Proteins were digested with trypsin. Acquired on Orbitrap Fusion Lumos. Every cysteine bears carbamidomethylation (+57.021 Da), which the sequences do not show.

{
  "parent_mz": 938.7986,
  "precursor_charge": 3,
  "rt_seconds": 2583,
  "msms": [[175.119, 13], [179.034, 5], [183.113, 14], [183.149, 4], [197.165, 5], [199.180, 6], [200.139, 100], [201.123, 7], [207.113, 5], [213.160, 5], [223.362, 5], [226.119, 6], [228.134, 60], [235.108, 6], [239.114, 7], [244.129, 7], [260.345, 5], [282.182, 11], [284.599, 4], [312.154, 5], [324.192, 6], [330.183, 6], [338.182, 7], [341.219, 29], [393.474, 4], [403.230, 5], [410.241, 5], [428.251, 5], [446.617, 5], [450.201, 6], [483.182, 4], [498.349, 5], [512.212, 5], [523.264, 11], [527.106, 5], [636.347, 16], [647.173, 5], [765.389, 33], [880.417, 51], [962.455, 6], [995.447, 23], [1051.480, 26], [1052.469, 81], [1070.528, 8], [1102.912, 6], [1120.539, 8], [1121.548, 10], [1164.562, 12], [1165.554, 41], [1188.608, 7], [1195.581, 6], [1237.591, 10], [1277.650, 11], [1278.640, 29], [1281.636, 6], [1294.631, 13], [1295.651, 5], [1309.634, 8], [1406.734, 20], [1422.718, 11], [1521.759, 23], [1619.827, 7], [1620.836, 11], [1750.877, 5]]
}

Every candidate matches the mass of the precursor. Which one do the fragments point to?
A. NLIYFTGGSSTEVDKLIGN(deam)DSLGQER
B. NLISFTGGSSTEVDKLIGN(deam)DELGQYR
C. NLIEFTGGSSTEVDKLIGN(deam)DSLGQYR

B: NLISFTGGSSTEVDKLIGN(deam)DELGQYR. Match counts for b and y ions: 4 for A, 18 for B and 7 for C.

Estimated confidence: 99%
Annotation: 175.12: y1 +R, 338.18: y2 +Y, 523.26: y4 +GQ, 636.35: y5 +L, 765.39: y6 +E, 880.42: y7 +D, 995.45: y8 +N(deam), 1052.47: y9 +G, 1165.55: y10 +I, 1278.64: y11 +L, 1406.73: y12 +K, 1521.76: y13 +D, 1620.84: y14 +V, 1120.54: y21 2+, 1237.59: y23 2+ +SF, 228.13: b2 +NL, 341.22: b3 +I, 428.25: b4 +S, 324.19: b3-NH3, 410.24: b4-H2O, 200.14: a2, 183.11: int. IS-H2O, 201.12: int. IS, 207.11: int. SF-CO, 235.11: int. SF, 244.13: int. DK